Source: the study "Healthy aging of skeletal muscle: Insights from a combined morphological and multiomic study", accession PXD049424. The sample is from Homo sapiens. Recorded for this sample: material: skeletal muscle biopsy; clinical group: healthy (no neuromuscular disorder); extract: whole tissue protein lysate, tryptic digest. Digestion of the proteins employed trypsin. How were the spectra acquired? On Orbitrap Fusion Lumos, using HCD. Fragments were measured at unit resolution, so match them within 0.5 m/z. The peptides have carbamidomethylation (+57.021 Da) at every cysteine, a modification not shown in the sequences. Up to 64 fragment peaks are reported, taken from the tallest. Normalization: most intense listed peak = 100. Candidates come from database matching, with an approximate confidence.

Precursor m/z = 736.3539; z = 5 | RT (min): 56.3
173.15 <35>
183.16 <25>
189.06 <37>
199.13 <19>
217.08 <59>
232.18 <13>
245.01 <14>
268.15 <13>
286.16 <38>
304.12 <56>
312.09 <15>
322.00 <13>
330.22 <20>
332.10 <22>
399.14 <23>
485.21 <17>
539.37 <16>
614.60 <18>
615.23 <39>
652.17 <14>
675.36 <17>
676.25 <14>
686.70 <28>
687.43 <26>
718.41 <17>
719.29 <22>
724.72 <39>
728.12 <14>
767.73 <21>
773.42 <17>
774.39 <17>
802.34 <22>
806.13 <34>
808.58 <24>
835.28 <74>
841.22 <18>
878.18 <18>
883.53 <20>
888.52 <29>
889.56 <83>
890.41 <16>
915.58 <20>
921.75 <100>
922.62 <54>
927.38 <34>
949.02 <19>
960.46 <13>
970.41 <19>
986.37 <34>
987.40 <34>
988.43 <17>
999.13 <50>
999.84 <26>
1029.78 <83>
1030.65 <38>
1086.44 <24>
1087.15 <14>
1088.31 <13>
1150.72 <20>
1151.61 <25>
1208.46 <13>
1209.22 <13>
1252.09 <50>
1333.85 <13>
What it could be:
  SESLGPISELYSDELSEPEHEAARPVYPPHEGR [0.99]
Mods: none
Elemental formula: C160H241N43O57
Calculated mass: 3676.7281 Da
Explained intensity: 39%
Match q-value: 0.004
Protein's organism: Homo sapiens
Measured neutral mass: 3676.733 Da
Order taken from the database: S1-E2, L4-I7, S8-S12, P18-E19, H20-E31, G32-R33
What each peak is:
a2	189.06
b2-H2O	199.13
b2	217.08
y2	232.18
b3-H2O or b6^2+	286.16
b3	304.12
b4-H2O	399.14
y6-NH3 or y12^2+	675.36
y19^3+	724.72
y20^3+	767.73
y21^3+	806.13
y14^2+	808.58
y16^2+	921.75
y17^2+	986.37
y26^3+	999.13
y18^2+	1029.78
y19^2+	1086.44
y20^2+	1150.72
y21^2+	1208.46